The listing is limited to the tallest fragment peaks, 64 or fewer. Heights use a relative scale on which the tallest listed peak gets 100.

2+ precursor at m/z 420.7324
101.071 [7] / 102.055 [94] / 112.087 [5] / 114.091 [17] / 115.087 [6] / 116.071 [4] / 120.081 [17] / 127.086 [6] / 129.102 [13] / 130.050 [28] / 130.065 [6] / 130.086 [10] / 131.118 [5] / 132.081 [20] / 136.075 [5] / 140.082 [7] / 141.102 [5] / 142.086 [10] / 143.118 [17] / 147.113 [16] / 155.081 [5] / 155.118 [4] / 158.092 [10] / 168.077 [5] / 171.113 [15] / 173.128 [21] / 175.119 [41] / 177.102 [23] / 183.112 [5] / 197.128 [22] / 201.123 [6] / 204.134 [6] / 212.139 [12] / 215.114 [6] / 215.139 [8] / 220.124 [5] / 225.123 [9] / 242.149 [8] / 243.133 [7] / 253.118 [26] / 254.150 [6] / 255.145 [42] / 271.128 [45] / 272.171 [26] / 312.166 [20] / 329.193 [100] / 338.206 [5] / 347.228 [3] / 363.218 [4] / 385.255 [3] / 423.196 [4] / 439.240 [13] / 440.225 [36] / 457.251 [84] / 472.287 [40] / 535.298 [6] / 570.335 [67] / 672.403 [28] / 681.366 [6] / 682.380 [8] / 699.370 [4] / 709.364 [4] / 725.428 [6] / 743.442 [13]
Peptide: (fo)-LELQGPR (fairly confident, 90%)
Molecular formula: C36H61N11O12
Precursor error: +0.2 ppm
Matched intensity: 61%
Bond coverage: 6 of 6
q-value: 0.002
Precursor neutral mass: 839.450 Da
Residues the ladder does not order: none
Assigned peaks:
101.071 [7] (immonium Q) / 102.055 [94] (immonium E) / 112.087 [5] (immonium R-NH3) / 114.091 [17] (a1) / 115.087 [6] (none) / 116.071 [4] (none) / 120.081 [17] (none) / 127.086 [6] (int. GP-CO) / 129.102 [13] (none) / 130.050 [28] (none) / 130.065 [6] (none) / 130.086 [10] (none) / 131.118 [5] (none) / 132.081 [20] (none) / 136.075 [5] (none) / 140.082 [7] (none) / 141.102 [5] (none) / 142.086 [10] (b1) / 143.118 [17] (none) / 147.113 [16] (none) / 155.081 [5] (int. GP) / 155.118 [4] (none) / 158.092 [10] (y1-NH3) / 168.077 [5] (none) / 171.113 [15] (none) / 173.128 [21] (none) / 175.119 [41] (y1) / 177.102 [23] (none) / 183.112 [5] (none) / 197.128 [22] (none) / 201.123 [6] (none) / 204.134 [6] (none) / 212.139 [12] (none) / 215.114 [6] (none) / 215.139 [8] (none) / 220.124 [5] (none) / 225.123 [9] (none) / 242.149 [8] (int. LQ) / 243.133 [7] (a2) / 253.118 [26] (b2-H2O) / 254.150 [6] (none) / 255.145 [42] (y2-NH3) / 271.128 [45] (b2) / 272.171 [26] (y2) / 312.166 [20] (y3-NH3) / 329.193 [100] (y3) / 338.206 [5] (none) / 347.228 [3] (none) / 363.218 [4] (none) / 385.255 [3] (none) / 423.196 [4] (none) / 439.240 [13] (y4-H2O) / 440.225 [36] (y4-NH3) / 457.251 [84] (y4) / 472.287 [40] (none) / 535.298 [6] (none) / 570.335 [67] (y5) / 672.403 [28] (none) / 681.366 [6] (y6-H2O) / 682.380 [8] (none) / 699.370 [4] (none) / 709.364 [4] (none) / 725.428 [6] (none) / 743.442 [13] (none)

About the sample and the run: Protein cleavage by trypsin. MS instrument: Q Exactive HF | fragmentation: HCD.